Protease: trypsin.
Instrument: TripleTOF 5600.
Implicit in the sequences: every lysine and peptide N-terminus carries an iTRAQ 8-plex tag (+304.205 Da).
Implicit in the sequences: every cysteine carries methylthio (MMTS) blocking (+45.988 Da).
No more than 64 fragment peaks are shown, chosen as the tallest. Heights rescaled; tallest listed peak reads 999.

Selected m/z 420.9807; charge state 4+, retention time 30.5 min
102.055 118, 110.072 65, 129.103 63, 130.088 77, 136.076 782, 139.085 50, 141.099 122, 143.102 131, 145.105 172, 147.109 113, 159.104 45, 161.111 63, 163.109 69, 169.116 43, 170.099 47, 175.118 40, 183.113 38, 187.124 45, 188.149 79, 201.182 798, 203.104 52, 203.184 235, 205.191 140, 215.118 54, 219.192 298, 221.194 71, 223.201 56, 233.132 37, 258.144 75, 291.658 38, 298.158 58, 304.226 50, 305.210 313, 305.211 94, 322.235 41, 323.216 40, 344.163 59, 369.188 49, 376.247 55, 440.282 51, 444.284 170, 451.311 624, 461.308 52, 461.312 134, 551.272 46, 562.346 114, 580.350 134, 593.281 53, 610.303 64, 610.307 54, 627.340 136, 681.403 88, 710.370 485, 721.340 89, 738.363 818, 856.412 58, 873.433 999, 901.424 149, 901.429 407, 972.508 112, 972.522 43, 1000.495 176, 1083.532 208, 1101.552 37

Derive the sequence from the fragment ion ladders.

Precursor neutral mass is 1679.894 Da (m/z 420.9807, charge state 4+).

In the y series, reading runs from the C-terminus and begins at water plus a proton (19.018):
y1 451.311: +432.293 = K(+304.21)
y2 580.350: +129.039 = E
y3 681.403: +101.053 = T
Beyond the last y ion, up to the whole peptide (MH+): 999.50 = an unassigned stretch

The b ions, taken from the N-terminus, build up from a proton (1.007):
b1 461.312: +460.305 = R with the terminal +304.21
b2 610.307: +148.995 = C(+45.99)
b3 738.363: +128.056 = Q
b4 901.429: +163.066 = Y
b5 1000.495: +99.066 = V
b6 1101.552: +101.057 = T
Subtracting water and the last b ion from MH+: 561.34 = maybe E + K(+304.21); order not shown

This spectrum was matched to RCQYVTEK, which has a computed mass of 1679.895 Da.

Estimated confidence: confident
Fragment annotation: 873.433 a4, 738.363 b3, 136.076 Y immonium, 451.311 y1, 710.370 a3, 901.429 b4, 1083.532 b6-H2O, 1000.495 b5, 461.312 b1, 580.350 y2, 102.055 E immonium, 562.346 y2-H2O, 305.211 tag ion, 721.340 b3-NH3, 681.403 y3, 610.307 b2, 593.281 b2-NH3, 551.272 b6++, 1101.552 b6